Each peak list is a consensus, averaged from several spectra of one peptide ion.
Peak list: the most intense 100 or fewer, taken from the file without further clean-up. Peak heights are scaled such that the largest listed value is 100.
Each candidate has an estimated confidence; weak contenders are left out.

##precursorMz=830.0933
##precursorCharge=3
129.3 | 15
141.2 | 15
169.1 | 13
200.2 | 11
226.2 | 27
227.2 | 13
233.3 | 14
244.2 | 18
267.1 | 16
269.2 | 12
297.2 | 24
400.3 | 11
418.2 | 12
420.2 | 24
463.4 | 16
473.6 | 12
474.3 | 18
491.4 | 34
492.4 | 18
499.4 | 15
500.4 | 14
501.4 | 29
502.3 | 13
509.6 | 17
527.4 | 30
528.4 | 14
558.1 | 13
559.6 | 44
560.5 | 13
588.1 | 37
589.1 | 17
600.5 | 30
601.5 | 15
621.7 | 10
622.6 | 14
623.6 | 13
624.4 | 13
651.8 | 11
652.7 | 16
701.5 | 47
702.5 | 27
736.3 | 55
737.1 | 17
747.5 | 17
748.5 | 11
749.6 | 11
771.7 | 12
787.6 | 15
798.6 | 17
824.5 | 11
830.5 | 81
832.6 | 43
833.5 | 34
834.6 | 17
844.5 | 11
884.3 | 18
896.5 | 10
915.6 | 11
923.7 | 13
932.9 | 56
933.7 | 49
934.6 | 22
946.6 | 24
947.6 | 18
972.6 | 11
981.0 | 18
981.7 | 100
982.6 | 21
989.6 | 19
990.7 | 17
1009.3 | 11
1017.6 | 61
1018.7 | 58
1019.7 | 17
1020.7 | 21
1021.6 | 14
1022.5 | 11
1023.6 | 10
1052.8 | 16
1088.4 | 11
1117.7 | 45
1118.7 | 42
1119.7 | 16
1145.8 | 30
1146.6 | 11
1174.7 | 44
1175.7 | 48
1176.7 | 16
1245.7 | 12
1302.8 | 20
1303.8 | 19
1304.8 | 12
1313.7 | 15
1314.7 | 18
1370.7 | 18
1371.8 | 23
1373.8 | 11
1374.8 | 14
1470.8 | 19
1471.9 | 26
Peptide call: LFEHPPPQ(deam)APAGAGPSTMTVTRPK, 99%
Elemental formula: C111H174N30O33S
Theoretical neutral mass: 2487.2580 Da
Backbone bonds with an ion: 16 of 23
Interpreted peaks: 244.2: y2, 400.3: y3, 501.4: y4, 600.5: y5, 701.5: y6, 832.6: y7, 1020.7: y9, 1117.7: y10, 559.6: y10 2+, 1174.7: y11, 588.1: y11 2+, 1245.7: y12, 1302.8: y13, 1373.8: y14, 1470.8: y15, 736.3: y15 2+, 491.4: y15 3+, 771.7: y16 2+, 932.9: y19 2+, 981.7: y20 2+, 527.4: b4, 624.4: b5, 474.3: b8 2+, 1314.7: b13, 1371.8: b14, 226.2: y2-H2O, 915.6: y8-H2O, 233.3: a2, 499.4: a4, 622.6: b12 2+ or y19 3+, 502.3: y4 iso1, 528.4: b4 iso1, 601.5: y5 iso1, 702.5: y6 iso1, 1021.6: y9 iso1, 1303.8: y13 iso1

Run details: The origin of the sample is Zea mays. Fragmentation = HCD. Low-resolution MS/MS; allow 0.5 m/z on fragment masses.